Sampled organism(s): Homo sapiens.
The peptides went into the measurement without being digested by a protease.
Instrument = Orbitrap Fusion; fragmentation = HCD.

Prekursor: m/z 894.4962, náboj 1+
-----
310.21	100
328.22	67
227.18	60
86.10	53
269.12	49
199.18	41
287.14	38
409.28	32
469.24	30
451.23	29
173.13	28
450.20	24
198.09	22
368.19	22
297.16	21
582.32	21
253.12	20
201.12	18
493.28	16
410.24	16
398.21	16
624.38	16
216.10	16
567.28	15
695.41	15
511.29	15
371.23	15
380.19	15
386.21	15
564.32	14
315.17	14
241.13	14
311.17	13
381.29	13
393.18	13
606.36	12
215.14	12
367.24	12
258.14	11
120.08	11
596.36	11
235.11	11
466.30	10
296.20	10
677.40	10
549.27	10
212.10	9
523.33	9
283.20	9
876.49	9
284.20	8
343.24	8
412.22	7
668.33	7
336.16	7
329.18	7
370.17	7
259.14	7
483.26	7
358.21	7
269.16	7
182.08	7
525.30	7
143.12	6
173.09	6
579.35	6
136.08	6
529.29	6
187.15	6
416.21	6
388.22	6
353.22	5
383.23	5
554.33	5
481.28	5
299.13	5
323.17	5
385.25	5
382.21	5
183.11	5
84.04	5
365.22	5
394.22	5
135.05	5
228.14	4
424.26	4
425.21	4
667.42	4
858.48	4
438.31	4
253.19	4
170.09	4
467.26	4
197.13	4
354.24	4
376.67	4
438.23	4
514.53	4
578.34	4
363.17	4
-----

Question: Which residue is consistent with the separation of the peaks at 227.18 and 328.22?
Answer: They sit 101.04 apart, and that matches threonine (T) (residue mass 101.05).

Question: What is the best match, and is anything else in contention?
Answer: ILTVGGTAY [secure]

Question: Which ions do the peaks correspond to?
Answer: L/I immonium at 86.10, Y immonium at 136.08, y1 at 182.08, internal GGT-H2O at 198.09, a2 at 199.18, internal GGT at 216.10, b2 at 227.18, y2-H2O at 235.11, y2 at 253.12, internal TVG at 258.14, internal GGTA at 287.14, internal TVGG at 315.17, b3 at 328.22, y3-H2O at 336.16, internal LTVG at 371.23, y4-H2O at 393.18, b4-H2O at 409.28, y5-H2O at 450.20, b5-H2O at 466.30, b6-H2O at 523.33, y6-H2O at 549.27, y6 at 567.28, b7-H2O at 624.38, y7 at 668.33, b8-H2O at 695.41, parent-H2O at 876.49

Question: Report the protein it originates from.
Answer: Putative cytochrome c oxidase subunit 7A3, mitochondrial (COX7A2P2, O60397), residues 60 to 68 (other genes whose proteins hold it: 1).